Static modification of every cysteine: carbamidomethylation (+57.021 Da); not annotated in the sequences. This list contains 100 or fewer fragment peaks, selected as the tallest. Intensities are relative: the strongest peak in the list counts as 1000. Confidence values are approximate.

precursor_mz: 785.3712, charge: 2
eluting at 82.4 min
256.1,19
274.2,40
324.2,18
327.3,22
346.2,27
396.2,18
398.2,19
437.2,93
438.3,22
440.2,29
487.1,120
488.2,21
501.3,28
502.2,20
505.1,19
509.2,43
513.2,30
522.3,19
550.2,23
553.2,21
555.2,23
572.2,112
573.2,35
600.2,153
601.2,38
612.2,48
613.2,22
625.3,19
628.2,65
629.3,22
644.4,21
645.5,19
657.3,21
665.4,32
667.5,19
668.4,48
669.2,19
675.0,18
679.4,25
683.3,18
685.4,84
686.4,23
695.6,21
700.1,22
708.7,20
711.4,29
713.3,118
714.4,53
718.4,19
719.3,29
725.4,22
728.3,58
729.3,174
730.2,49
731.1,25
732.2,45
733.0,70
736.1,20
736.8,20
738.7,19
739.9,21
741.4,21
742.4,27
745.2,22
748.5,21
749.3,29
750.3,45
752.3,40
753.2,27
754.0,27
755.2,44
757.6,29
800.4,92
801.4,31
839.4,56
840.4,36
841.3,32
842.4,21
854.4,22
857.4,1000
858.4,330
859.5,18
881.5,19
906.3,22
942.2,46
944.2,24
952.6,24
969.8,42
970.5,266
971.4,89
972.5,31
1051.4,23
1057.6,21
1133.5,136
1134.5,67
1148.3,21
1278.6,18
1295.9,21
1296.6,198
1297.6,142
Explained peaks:
ion	m/z
y3 +ATK(+8)	327.3
y4 +A	398.2
y5 +D	513.2
y6 +D	628.2
y7 +T	729.3
y8 +A	800.4
y9 +G	857.4
y10 +I	970.5
y11 +Y	1133.5
y12 +Y	1296.6
b2 +LC	274.2
b3 +Y	437.2
b4 +Y	600.2
b5 +I	713.3
b9	1057.6
y9-H2O	839.4
y12-H2O	1278.6
b6-H2O	752.3
a4	572.2
a5	685.4
a6	742.4
b3 M+1	438.3
b4 M+1	601.2
y6 M+1	629.3
b5 M+1	714.4
y7 M+1	730.2
y8 M+1	801.4
y9 M+1	858.4
y10 M+1	971.4
y11 M+1	1134.5
y12 M+1	1297.6
Proposed sequence: LCYYIGATDDAATK(+8)
Confidence in the match: confident, 99%
Modifications: a heavy SILAC label on K14
Formula: C62[13C]6H104N14[15N]2O24S
Mass error: +0.4 ppm
Intensity explained: 65%
Backbone bonds with an ion: 10 of 13
Protein's organism: Homo sapiens
Measured neutral mass: 1568.728 Da

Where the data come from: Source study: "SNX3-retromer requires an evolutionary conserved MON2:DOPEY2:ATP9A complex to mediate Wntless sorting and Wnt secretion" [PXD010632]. Species sampled: Homo sapiens. Experimental condition: strain: RPE-1; material: cell lysate; extract: GFP nanotrap immunoprecipitation; silac channels: GFP (light), GFP-SNX3 (medium), GFP-SNX12 (heavy). Enzyme: trypsin. Acquisition details: instrument LTQ Orbitrap Velos, fragmentation CID. Fragment m/z values are accurate only to about 0.5.